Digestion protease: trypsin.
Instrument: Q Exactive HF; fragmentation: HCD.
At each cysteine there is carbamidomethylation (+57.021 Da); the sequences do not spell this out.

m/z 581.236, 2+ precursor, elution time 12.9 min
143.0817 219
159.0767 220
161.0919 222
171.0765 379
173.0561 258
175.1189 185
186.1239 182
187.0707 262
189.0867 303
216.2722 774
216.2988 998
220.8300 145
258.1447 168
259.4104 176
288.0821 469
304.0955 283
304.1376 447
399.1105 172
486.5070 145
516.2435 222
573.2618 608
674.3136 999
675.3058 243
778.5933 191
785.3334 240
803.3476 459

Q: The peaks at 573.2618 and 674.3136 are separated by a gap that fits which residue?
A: The interval measures 101.0518 and matches threonine (T), residue mass 101.0477.

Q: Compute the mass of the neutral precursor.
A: From (m/z − 1.00728) × 2 we get 1160.457 Da.

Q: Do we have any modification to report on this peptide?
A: No modifications to list.

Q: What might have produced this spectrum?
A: GDDAETGPRED
Posterior probability: 99%
Alternative assignments: none

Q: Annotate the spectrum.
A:
m/z 173.0561: b2
m/z 288.0821: b3
m/z 516.2435: y4
m/z 573.2618: y5
m/z 674.3136: y6
m/z 785.3334: y7-H2O
m/z 803.3476: y7

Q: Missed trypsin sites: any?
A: 1, namely after R9.

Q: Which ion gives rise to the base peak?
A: The peak at m/z 674.3136 belongs to y6, i.e. the last 6 residues (TGPRED), charge 1+.